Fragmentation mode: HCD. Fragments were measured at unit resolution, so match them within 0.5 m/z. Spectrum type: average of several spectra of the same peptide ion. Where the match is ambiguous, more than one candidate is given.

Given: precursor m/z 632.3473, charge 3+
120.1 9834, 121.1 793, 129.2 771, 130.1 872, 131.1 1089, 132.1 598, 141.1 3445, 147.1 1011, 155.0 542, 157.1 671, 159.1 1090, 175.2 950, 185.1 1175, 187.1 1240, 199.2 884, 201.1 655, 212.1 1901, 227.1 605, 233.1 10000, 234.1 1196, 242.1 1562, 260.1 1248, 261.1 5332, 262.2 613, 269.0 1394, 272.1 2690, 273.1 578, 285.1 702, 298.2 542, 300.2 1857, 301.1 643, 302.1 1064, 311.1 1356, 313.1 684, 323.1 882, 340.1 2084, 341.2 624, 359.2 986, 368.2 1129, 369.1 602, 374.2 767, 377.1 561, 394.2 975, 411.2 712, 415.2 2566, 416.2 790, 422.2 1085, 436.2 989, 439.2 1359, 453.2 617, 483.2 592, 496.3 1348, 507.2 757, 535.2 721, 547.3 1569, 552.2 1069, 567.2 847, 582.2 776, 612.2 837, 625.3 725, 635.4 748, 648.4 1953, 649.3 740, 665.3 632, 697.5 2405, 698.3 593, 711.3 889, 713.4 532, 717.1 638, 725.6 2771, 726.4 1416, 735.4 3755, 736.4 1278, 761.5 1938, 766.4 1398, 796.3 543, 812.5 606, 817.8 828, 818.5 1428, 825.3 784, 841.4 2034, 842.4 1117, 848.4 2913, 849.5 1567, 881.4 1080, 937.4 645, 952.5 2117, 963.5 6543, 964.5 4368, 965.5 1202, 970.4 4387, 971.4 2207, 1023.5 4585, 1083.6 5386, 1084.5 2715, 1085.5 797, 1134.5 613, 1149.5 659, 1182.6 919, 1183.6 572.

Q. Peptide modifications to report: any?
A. No, there is none to report.

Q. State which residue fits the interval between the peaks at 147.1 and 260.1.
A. It works out to 113.0, which fits leucine or isoleucine (L/I) (residue mass 113.1).

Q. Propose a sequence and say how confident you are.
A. FLLAGPNVIESEEHVLK
Estimated probability: 0.99

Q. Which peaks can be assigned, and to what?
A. 120.1 is immonium F | 147.1 is y1 | 233.1 is a2 | 242.1 is y2-H2O | 260.1 is y2 | 261.1 is b2 | 313.1 is y5²⁺ | 359.2 is y3 | 374.2 is b3 | 496.3 is y4 | 625.3 is y5 | 697.5 is y12²⁺ | 713.4 is b7 | 761.5 is y14²⁺ | 812.5 is b8 | 817.8 is y15²⁺ | 841.4 is y7 | 842.4 is y7+i | 970.4 is y8 | 971.4 is y8+i | 1083.6 is y9 | 1084.5 is y9+i | 1182.6 is y10 | 1183.6 is y10+i

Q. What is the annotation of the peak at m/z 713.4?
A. m/z 713.4 is b7: the first 7 residues (FLLAGPN), charge 1+.

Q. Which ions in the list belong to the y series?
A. y1, y2, y3, y4, y5, y7, y8, y9, y10, y12, y14 and y15.

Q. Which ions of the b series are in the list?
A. b2, b3, b7 and b8.

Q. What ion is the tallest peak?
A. The ion observed at m/z 233.1 is a2. It represents the first 2 residues (FL), charge 1+, minus CO.